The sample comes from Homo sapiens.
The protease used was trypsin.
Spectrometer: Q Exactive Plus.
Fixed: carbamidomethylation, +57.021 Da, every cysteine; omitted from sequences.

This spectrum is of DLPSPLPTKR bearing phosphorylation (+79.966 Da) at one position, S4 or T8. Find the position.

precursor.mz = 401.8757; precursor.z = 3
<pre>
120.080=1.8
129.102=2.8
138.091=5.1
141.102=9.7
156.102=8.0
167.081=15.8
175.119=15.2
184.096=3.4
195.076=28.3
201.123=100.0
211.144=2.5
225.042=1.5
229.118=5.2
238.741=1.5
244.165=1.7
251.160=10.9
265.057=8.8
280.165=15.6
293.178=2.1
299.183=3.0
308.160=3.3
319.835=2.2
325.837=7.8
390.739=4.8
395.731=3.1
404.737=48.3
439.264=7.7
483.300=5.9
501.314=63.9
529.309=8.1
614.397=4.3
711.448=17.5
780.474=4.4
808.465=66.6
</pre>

S4 is the modified position, so the peptide reads DLPS[+79.9663]PLPTKR. Modification at S4 explains y4++ at 251.160, y4+ at 501.314 and y6+ at 711.448; modification at T8 does not.

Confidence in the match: 0.99
Ion assignments: 201.12 a2+, 501.31 y4+, 711.45 y6+, 175.12 y1+, 251.16 y4++, 265.06 PS[+79.9663] internal, 325.84 y8+++, 439.26 y8-H3PO4++, 483.30 y4-H2O+, 229.12 b2+, 390.74 y7-H3PO4++, 780.47 y7-H3PO4+, 614.40 y5+, 308.16 b3-H2O+, 211.14 LP internal